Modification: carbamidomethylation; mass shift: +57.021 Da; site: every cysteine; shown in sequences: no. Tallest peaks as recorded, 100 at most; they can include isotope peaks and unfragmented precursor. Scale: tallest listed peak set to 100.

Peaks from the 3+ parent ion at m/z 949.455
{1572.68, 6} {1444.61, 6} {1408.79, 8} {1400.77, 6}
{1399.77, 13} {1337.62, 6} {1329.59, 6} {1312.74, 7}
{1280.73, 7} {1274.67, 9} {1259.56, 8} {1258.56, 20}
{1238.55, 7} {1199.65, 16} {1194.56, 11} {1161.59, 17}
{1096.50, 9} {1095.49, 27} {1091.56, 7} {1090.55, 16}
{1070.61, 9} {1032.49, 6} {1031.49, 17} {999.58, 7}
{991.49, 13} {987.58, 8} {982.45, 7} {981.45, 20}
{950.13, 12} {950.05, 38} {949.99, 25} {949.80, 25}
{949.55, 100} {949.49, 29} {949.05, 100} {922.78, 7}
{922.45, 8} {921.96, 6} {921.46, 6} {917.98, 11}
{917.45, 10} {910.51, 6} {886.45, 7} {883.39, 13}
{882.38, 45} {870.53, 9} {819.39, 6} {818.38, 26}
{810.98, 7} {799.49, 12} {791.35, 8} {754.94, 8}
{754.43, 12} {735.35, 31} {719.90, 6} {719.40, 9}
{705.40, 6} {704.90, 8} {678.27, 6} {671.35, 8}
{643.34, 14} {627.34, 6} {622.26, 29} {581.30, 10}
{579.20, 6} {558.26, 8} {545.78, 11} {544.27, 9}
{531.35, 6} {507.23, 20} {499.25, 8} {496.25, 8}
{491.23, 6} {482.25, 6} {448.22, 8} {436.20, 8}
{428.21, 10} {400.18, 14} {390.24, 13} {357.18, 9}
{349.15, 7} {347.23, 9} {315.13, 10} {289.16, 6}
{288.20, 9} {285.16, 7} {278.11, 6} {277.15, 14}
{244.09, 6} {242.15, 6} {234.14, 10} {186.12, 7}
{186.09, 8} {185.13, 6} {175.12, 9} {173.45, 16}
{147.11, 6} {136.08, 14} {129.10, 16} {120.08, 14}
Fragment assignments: 120.08 is F immonium | 136.08 is Y immonium | 175.12 is y1 | 242.15 is int ALG | 244.09 is int GAD | 289.16 is y2 | 315.13 is int GADA | 349.15 is int NSF | 357.18 is int QEV | 436.20 is y3 | 448.22 is int VNSF | 491.23 is y8++ | 496.25 is b9++ | 507.23 is y4 | 544.27 is b5 | 545.78 is b10++ | 558.26 is y5-CH4SO | 581.30 is b11++ | 622.26 is y5 | 643.34 is b6 | 671.35 is y6-CH4SO | 735.35 is y6 | 818.38 is y7-CH4SO | 819.39 is y7-CH4SO isotope | 882.38 is y7 | 883.39 is y7 isotope | 917.45 is y8-CH4SO | 981.45 is y8 | 982.45 is y8 isotope | 991.49 is b9 | 1031.49 is y9-CH4SO | 1032.49 is y9-CH4SO isotope | 1090.55 is b10 | 1091.56 is b10 isotope | 1095.49 is y9 | 1096.50 is y9 isotope | 1161.59 is b11 | 1194.56 is y10-CH4SO | 1258.56 is y10 | 1259.56 is y10 isotope | 1274.67 is b12 | 1329.59 is y11 | 1444.61 is y12 | 1572.68 is y14
Likeliest peptide: TGKQEVNSFVALGADAYNVM[+15.9949]LDAM[+15.9949]NR
Match confidence: 0.99
Chemical formula: C120H192N34O42S2 | Theoretical neutral mass: 2845.3375 Da | Bonds covered: 18 of 25 | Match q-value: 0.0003 | Precursor neutral mass: 2845.343 Da

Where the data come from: Species in the dataset: Sulfurospirillum multivorans and Sulfurospirillum cavolei NBRC 109482. Sample conditions: material: cells; extract: crude extract, short SDS gel cleanup. Protease for the digest: trypsin. Instrument = Orbitrap Fusion; fragmentation = HCD.